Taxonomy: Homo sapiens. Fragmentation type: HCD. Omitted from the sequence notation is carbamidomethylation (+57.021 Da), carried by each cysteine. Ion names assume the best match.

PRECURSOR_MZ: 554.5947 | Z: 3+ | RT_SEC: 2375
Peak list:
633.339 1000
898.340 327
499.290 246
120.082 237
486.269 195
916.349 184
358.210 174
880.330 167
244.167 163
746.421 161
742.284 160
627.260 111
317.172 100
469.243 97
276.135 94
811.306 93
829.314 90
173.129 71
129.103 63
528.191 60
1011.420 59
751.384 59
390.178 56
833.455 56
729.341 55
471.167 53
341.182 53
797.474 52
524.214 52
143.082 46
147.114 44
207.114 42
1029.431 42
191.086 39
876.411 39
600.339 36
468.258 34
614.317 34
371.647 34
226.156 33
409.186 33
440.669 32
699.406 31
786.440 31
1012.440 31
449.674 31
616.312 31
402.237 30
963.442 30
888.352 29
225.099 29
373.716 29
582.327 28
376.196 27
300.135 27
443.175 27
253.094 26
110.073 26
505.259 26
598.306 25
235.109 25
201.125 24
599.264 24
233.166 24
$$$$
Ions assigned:
147.114,y1
244.167,y2
358.210,y3
486.269,y4
633.339,y5
317.172,y5^2+
746.421,y6
373.716,y6^2+
833.455,y7
471.167,b4
528.191,b5
627.260,b6
742.284,b7
371.647,b7^2+
829.314,b8
916.349,b9
1029.431,b10
129.103,y1-18
226.156,y2-18
341.182,y3-17
468.258,y4-18
469.243,y4-17
616.312,y5-17
811.306,b8-18
898.340,b9-18
449.674,b9-18^2+
1011.420,b10-18
191.086,a2
443.175,a4
599.264,a6
888.352,a9
173.129,SI-28 internal
201.125,SI internal
225.099,DH-28 internal
253.094,DH internal
276.135,FQ internal
390.178,FQN internal
409.186,DHGV internal
110.073,imm. H
120.082,imm. F
Match: SMDHGVDSSIFQNPK, 99%
Modified residues: none
Formula: C70H108N20O25S
Error: +6.5 ppm
Intensity explained: 78%
Protein match: Activating signal cointegrator 1 complex subunit 1 (ASCC1, Q8N9N2)
Residues: 190-204
Precursor neutral mass: 1660.762 Da